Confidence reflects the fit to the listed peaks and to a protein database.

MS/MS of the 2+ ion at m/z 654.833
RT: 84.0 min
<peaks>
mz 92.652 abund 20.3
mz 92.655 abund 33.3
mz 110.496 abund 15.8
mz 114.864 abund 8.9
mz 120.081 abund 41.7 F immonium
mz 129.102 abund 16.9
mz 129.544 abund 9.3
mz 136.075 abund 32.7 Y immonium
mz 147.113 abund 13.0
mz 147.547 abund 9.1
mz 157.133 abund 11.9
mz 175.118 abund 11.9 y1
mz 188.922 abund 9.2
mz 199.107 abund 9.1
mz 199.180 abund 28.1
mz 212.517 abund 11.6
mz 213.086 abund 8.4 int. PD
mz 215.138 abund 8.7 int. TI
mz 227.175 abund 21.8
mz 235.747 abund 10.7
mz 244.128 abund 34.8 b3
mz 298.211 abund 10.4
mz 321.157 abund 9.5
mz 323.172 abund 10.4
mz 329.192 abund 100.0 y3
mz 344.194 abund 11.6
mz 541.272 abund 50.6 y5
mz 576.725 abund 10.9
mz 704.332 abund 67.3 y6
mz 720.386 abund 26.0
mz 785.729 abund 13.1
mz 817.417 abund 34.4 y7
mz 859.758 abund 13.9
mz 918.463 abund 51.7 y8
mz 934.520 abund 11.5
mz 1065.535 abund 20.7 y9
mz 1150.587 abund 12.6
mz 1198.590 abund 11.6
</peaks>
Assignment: SGVFTIYPDGPR - 0.99
Calculated monoisotopic mass: 1307.6510 Da | Intensity explained: 56% | Bonds covered: 7 of 11 | Neutral mass: 1307.651 Da

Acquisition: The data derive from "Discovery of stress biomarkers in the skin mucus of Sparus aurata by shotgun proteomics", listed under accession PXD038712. Taxonomy: Sparus aurata. Sample details: material: skin mucus; treatment: hypoxia. The proteins underwent trypsin digestion. Acquisition was done on Q Exactive.